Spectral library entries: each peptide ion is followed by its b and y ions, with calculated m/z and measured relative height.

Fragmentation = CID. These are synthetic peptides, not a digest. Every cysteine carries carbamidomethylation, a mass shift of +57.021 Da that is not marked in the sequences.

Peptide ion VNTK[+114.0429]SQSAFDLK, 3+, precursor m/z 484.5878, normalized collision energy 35
147.113 20 y1
214.119 170 b2
260.197 529 y2
261.650 70 y4²⁺
279.156 50 b4²⁺
297.168 40 y5²⁺
315.166 80 b3
322.672 50 b5²⁺
340.684 100 y6²⁺
375.224 50 y3
386.701 220 b6²⁺
404.714 90 y7²⁺
430.217 140 b7²⁺
448.230 350 y8²⁺
465.736 130 b8²⁺
522.292 400 y4
539.270 70 b9²⁺
557.304 140 b4
569.299 160 y9²⁺
593.329 340 y5
596.783 500 b10²⁺
619.822 999 y10²⁺
644.336 80 b5
653.325 20 b11²⁺
676.844 330 y11²⁺
680.361 749 y6
772.395 40 b6
808.420 20 y7
859.427 10 b7
895.452 40 y8

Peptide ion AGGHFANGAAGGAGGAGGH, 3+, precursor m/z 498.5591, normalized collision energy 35
156.077 130 y1
186.087 10 b3
213.098 40 y2
263.622 30 y7²⁺
270.120 110 y3
271.130 30 b6²⁺
292.133 50 y8²⁺
320.644 150 y9²⁺
341.157 120 y4
356.662 250 b8²⁺
391.681 80 y11²⁺
392.180 190 b9²⁺
398.178 380 y5
420.191 230 y12²⁺
427.699 509 b10²⁺
455.200 999 y6
456.210 470 b11²⁺
470.215 110 b5
477.213 230 y13²⁺
484.720 420 b12²⁺
512.731 150 y14²⁺
520.239 979 b13²⁺
526.237 240 y7
541.252 60 b6
548.750 549 b14²⁺
577.260 200 b15²⁺
583.258 350 y8
586.266 80 y15²⁺
612.779 240 b16²⁺
640.280 500 y9
641.290 230 b17²⁺
654.795 30 y16²⁺
655.295 50 b7
669.800 80 b18²⁺
683.306 50 y17²⁺
711.317 150 y10
712.316 60 b8
783.353 150 b9
854.390 100 b10
911.412 20 b11
968.433 10 b12

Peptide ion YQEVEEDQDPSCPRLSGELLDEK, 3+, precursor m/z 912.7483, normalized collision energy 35
276.155 25 y2
292.129 86 b2
421.172 99 b3
502.269 25 y9²⁺
504.266 25 y4
520.240 86 b4
580.320 25 y10²⁺
617.350 49 y5
628.846 148 y11²⁺
649.283 49 b5
708.861 99 y12²⁺
746.393 49 y6
752.377 49 y13²⁺
778.325 62 b6
800.904 999 y14²⁺
803.415 49 y7
858.417 308 y15²⁺
867.357 49 b14²⁺
890.447 123 y8
893.352 136 b7
922.446 74 y16²⁺
923.899 12 b15²⁺
967.415 12 b16²⁺
979.960 247 y17²⁺
1003.531 25 y9
1021.411 49 b8
1044.481 382 y18²⁺
1109.002 715 y19²⁺
1116.989 25 b19²⁺
1136.438 173 b9
1158.537 481 y20²⁺
1159.632 123 y10
1173.531 12 b20²⁺
1223.058 938 y21²⁺
1231.045 86 b21²⁺
1287.087 12 y22²⁺
1295.566 25 b22²⁺
1320.523 25 b11
1480.553 37 b12
1600.800 37 y14

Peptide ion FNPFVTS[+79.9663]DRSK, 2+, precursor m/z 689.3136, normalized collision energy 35
262.119 60 b2
359.171 20 b3
387.163 10 y6²⁺
390.246 60 y3
505.273 30 y4
506.240 50 b4
510.232 500 y8²⁺
558.758 999 y9²⁺
572.745 50 b9²⁺
605.308 100 b5
616.261 40 b10²⁺
672.271 220 y5
706.356 20 b6
773.319 130 y6
872.387 80 y7
873.354 20 b7
988.381 10 b8
1019.456 40 y8
1116.509 90 y9

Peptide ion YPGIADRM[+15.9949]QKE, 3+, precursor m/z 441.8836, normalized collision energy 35
148.060 14 y1
261.123 100 b2
354.179 71 y5²⁺
387.201 14 b7²⁺
411.692 29 y6²⁺
431.229 29 b4
447.211 43 y7²⁺
503.753 86 y8²⁺
524.748 29 b9²⁺
532.264 999 y9²⁺
580.790 870 y10²⁺
588.795 100 b10²⁺
707.350 14 y5

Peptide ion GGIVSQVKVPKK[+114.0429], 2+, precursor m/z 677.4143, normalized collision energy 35
228.134 50 b3
261.156 190 y1
327.203 50 b4
389.251 80 y2
414.235 30 b5
470.801 10 y7²⁺
486.303 999 y3
514.317 180 y8²⁺
542.293 80 b6
547.340 20 b11²⁺
563.851 170 y9²⁺
585.372 300 y4
620.393 190 y10²⁺
641.362 220 b7
648.904 70 y11²⁺
713.467 390 y5
769.457 70 b8
812.535 210 y6
868.525 789 b9
940.594 70 y7
965.578 20 b10
1027.626 230 y8
1093.673 90 b11
1126.694 20 y9

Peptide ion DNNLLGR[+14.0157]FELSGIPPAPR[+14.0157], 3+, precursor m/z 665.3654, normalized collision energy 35
276.169 160 y5²⁺
454.277 40 y4
537.272 10 b9²⁺
551.330 659 y5
570.288 10 b5
593.814 50 b10²⁺
599.335 40 y11²⁺
637.330 80 b11²⁺
712.904 80 y13²⁺
721.436 40 y7
722.383 999 b13²⁺
769.446 10 y14²⁺
770.910 20 b14²⁺
808.468 20 y8
825.988 10 y15²⁺
854.954 10 b16²⁺
1443.759 60 b13